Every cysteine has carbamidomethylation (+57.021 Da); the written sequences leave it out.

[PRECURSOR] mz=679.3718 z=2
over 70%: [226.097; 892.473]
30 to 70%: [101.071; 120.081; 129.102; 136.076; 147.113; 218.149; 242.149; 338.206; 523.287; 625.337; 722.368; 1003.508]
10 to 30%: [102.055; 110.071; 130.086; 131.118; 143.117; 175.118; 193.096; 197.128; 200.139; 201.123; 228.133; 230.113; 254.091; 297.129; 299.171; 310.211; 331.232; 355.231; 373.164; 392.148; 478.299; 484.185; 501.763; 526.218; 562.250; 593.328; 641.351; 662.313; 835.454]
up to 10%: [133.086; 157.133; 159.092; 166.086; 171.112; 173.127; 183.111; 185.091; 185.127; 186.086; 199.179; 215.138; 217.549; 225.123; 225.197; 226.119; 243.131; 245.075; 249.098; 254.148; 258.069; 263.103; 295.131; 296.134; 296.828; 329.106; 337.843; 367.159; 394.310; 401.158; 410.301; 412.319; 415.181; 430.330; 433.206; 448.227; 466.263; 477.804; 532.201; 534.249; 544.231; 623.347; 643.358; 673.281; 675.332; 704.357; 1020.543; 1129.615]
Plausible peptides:
1. [-17.0265]-QLLQGLEDFIAK, 99%
PTMs: cyclisation to pyroglutamate on the N-terminus
Error: +0.1 ppm
Explained intensity: 57%
Bond coverage: 10 of 11
Source protein: Cytochrome P450 2A6 (CYP2A6, P11509)
Protein's organism: Homo sapiens
Observed mass: 1356.729 Da
Residues the ladder does not order: Q1-L2
Interpreted peaks:
101.07	immonium Q
102.06	immonium E
120.08	immonium F
129.10	y1-H2O
130.09	y1-NH3
143.12	int(GL-CO)
147.11	y1
157.13	int(IA-CO)
171.11	int(GL)
185.13	int(IA)
186.09	int(QG)
197.13	a2
200.14	y2-H2O
201.12	y2-NH3
215.14	int(LE-CO)
218.15	y2
225.12	b2
242.15	int(LQ)
243.13	int(LE)
245.08	int(ED)
263.10	int(DF)
299.17	int(LQG)
310.21	a3
331.23	y3
338.21	b3
355.23	int(LLQ)
415.18	int(GLED)
466.26	b4
478.30	y4
501.76	y9-H2O²⁺
523.29	b5
593.33	y5
704.36	y6-H2O
722.37	y6
835.45	y7
892.47	y8
1003.51	y9-NH3
1020.54	y9

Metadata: The sample was obtained from Homo sapiens. Experimental condition: material: liver tissue; method: LC-MS/MS, Q Exactive HF. The method of fragmentation was HCD.